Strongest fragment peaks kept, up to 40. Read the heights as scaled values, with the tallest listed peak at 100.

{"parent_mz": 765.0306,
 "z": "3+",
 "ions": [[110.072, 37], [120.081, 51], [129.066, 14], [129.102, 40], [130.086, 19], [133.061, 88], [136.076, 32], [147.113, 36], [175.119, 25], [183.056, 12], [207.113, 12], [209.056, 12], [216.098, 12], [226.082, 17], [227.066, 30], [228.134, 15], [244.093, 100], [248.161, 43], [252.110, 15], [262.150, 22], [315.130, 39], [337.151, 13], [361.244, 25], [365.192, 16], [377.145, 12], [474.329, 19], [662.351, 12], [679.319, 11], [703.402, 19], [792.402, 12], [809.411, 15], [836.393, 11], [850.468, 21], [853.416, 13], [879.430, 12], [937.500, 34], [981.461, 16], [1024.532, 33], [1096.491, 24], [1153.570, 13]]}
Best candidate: DQALNHLSNM(ox)ESSFNDLLTK, probability 0.99
Modifications: oxidation on M10
Formula: C96H153N27O36S
Calculated mass: 2292.0692 Da
Mass error: +0.3 ppm
Matched intensity: 70%
Measured neutral mass: 2292.070 Da
Stretches of unproven order: D1-Q2, L4-H6, N9-M10, N15-D16
Matched peaks: 110.07 = imm(H), 120.08 = imm(F), 129.10 = y1-H2O, 130.09 = y1-NH3, 147.11 = y1, 216.10 = a2, 226.08 = b2-H2O, 227.07 = b2-NH3, 228.13 = int LN, 244.09 = b2, 248.16 = y2, 252.11 = int NH, 315.13 = b3, 361.24 = y3, 365.19 = int LNH, 377.15 = int FND, 474.33 = y4, 679.32 = b6, 703.40 = y6, 792.40 = b7, 850.47 = y7, 879.43 = b8, 937.50 = y8, 981.46 = y17-NH3²⁺, 1024.53 = y9, 1153.57 = y10

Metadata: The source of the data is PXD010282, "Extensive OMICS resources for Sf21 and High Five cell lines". Organisms in this study: Spodoptera frugiperda and Trichoplusia ni. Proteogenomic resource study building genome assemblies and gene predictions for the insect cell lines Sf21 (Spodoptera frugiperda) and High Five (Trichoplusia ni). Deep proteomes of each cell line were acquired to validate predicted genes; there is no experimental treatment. The digesting enzyme was trypsin. The peak lists were processed by MaxQuant, which moves fragments of known charge to their 1+ m/z.